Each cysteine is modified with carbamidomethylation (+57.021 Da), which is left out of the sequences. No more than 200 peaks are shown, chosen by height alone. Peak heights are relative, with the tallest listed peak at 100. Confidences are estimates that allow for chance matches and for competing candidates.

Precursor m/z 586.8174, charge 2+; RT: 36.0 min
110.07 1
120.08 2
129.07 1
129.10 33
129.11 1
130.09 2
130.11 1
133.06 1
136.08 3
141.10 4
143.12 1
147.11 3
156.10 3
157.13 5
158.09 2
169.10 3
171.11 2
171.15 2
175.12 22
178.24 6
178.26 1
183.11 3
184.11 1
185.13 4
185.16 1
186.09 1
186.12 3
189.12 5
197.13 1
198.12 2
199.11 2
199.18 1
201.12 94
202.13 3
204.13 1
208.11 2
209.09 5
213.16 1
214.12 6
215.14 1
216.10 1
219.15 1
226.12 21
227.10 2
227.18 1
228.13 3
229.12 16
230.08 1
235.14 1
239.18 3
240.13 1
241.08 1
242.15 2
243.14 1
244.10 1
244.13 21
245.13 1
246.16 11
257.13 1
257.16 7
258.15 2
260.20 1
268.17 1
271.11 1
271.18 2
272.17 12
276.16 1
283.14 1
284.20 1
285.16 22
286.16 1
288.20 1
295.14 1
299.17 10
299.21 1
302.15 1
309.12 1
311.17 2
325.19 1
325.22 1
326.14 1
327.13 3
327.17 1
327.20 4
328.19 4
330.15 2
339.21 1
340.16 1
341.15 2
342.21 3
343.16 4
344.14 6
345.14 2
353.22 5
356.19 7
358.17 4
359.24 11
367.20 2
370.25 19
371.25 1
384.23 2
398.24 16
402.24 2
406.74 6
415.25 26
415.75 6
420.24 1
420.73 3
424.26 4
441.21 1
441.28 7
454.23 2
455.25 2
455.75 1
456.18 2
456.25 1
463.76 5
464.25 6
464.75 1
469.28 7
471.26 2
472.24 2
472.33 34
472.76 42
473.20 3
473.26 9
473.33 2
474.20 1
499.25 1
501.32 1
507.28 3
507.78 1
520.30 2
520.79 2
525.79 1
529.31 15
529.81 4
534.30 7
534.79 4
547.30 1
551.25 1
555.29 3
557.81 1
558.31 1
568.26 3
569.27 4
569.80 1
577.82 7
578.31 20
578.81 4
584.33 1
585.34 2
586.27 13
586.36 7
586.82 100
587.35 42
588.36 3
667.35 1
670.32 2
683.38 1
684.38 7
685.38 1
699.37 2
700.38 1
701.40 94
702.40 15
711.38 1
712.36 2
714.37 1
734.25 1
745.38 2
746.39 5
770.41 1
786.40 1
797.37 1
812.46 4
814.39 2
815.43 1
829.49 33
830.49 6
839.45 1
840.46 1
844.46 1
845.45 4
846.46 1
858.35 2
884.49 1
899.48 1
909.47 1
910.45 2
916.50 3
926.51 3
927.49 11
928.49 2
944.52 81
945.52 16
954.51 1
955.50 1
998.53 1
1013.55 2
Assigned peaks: 586.82: precursor^2+, 701.40: y6, 201.12: a2, 944.52: y8, 472.76: y8^2+, 472.33: y4, 829.49: y7, 415.25: y7^2+, 175.12: y1, 244.13: int(DK), 578.31: precursor-NH3^2+, 945.52: y8 isotope, 229.12: b2, 529.31: y9^2+, 702.40: y6 isotope, 927.49: b8, 246.16: y2, 359.24: y3, 473.26: y8^2+ isotope, 344.14: b3, 406.74: y7-NH3^2+, 830.49: y7 isotope, 415.75: y7^2+ isotope, 157.13: int(LA-CO), 463.76: y8-H2O^2+, 578.81: precursor-NH3^2+ isotope, 529.81: y9^2+ isotope, 812.46: y7-NH3, 343.16: int(NDL), 185.13: int(LA), 358.17: int(DKN), 202.13: a2 isotope, 473.20: int(DKND), 926.51: y8-H2O, 342.21: y3-NH3, 520.79: y9-NH3^2+, 814.39: b7, 520.30: y9-H2O^2+, 454.23: b4-H2O, 910.45: b8-NH3, 158.09: y1-NH3, 928.49: b8 isotope, 472.24: b4, 326.14: b3-H2O, 909.47: b8-H2O, 899.48: a8, 797.37: b7-NH3, 230.08: int(ND), 683.38: y6-H2O, 998.53: b9, 129.11: immonium R, 245.13: int(DK) isotope, 227.18: int(LL), 786.40: a7, 474.20: int(DKND) isotope, 199.18: int(LL-CO)
Putative peptide: DIDKNDLLAR - 99%
Elemental formula: C49H85N15O18
Calculated mass: 1171.6197 Da
Error: +0.5 ppm
Intensity explained: 61%
Measured neutral mass: 1171.620 Da
Order not shown by the fragments: N5-D6

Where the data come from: Organism: Moorella thermoacetica ATCC 39073. Conditions of this sample: strain: ATCC 39073. Digestion: trypsin. Instrument: Orbitrap Fusion Lumos; fragmentation: HCD.